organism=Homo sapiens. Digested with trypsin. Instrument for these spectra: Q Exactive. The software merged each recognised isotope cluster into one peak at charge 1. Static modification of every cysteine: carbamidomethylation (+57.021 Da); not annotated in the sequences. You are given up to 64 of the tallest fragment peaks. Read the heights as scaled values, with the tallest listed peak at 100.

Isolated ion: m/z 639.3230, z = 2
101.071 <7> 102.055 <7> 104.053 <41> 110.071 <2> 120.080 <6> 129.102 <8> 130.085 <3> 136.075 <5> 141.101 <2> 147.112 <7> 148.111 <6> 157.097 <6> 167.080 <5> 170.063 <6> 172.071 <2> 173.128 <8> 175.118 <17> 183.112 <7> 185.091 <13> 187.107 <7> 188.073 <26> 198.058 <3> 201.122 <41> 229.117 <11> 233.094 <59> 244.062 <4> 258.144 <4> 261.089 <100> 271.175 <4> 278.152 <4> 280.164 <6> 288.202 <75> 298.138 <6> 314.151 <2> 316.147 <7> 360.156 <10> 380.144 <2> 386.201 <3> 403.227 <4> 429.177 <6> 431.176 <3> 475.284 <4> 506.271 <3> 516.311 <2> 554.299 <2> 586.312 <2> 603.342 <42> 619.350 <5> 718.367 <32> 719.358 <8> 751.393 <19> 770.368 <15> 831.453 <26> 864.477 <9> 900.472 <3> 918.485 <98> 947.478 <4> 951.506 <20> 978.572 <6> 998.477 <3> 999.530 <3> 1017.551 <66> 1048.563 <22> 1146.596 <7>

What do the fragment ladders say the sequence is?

The precursor has m/z 639.3230 and charge 2+, which gives a neutral mass of 1276.631 Da.

y series, C-terminal residue first, counted from water plus a proton (19.018):
y1 175.118: +156.100 = R
y2 288.202: +113.084 = L/I
y3 403.227: +115.025 = D
y4 516.311: +113.084 = L/I
y5 603.342: +87.031 = S
y6 718.367: +115.025 = D
y7 831.453: +113.086 = L/I
y8 918.485: +87.032 = S
y9 1017.551: +99.066 = V
y10 1146.596: +129.045 = E
Subtracting the last y ion from MH+: 131.04 = M

b ions: N-terminus first, starting mass one proton (1.007):
b2 261.089: +260.082 = a gap that fits E + M (order open)
b3 360.156: +99.067 = V

The matching sequence is MEVSLDSLDLR, which has a calculated mass of 1276.633 Da. Telling L from I takes more than these masses.

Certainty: 99%
Peaks accounted for: 175.118 = y1 | 288.202 = y2 | 403.227 = y3 | 516.311 = y4 | 603.342 = y5 | 718.367 = y6 | 831.453 = y7 | 918.485 = y8 | 1017.551 = y9 | 1146.596 = y10 | 261.089 = b2 | 360.156 = b3 | 271.175 = y2-NH3 | 386.201 = y3-NH3 | 586.312 = y5-NH3 | 900.472 = y8-H2O | 429.177 = b4-H2O | 233.094 = a2 | 173.128 = int SL-CO | 183.112 = int SL-H2O | 187.107 = int VS | 201.122 = int SL | 229.117 = int EV | 298.138 = int EVS-H2O | 316.147 = int EVS | 431.176 = int DSLD | 102.055 = Imm-E | 104.053 = Imm-M